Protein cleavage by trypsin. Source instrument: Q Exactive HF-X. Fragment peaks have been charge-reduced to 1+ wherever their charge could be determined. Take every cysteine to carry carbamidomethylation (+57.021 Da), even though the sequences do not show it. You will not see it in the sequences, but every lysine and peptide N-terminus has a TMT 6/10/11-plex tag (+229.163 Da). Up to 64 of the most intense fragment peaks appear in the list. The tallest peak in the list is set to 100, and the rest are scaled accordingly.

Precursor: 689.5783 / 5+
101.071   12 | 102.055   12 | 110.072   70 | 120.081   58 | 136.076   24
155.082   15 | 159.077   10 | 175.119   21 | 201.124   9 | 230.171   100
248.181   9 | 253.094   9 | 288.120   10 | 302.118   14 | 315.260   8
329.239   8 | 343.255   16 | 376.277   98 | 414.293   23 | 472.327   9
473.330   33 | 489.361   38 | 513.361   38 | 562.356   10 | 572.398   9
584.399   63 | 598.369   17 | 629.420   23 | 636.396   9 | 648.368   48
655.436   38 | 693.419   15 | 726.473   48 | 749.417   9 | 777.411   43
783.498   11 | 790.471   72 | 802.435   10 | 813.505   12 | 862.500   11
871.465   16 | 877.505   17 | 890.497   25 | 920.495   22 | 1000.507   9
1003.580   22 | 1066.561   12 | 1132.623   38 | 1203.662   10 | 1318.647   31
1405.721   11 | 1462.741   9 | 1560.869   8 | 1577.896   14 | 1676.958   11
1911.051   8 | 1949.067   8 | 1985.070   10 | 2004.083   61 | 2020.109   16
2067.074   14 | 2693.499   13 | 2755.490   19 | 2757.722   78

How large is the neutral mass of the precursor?
3442.855 Da. Working: subtract the proton mass 1.00728 from the m/z, then multiply by 5.

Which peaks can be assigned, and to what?
y1 +K 376.277
y2 +I 489.361
y3 +M(ox) 636.396
y4 +G 693.419
y5 +P 790.471
y6 +S 877.505
b1 +I 343.255
b2 +A 414.293
b3 +V 513.361
b4 +A 584.399
b5 +A 655.436
b6 +Q 783.498
b10 1577.896
b11 +V 1676.958
b14 +TNG 1949.067
b15 +A 2020.109
y3-CH4SO 572.398
y4-CH4SO 629.420
y5-CH4SO 726.473
y6-CH4SO 813.505
b10-NH3 1560.869
a1 315.260
int. TGE 288.120
int. PGM(ox) 302.118
immonium Q 101.071
immonium E 102.055
immonium F 120.081
immonium Y 136.076
tag ion 230.171

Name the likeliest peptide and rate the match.
IAVAAQNCYKVTNGAFTGEISPGM(ox)IK, near certain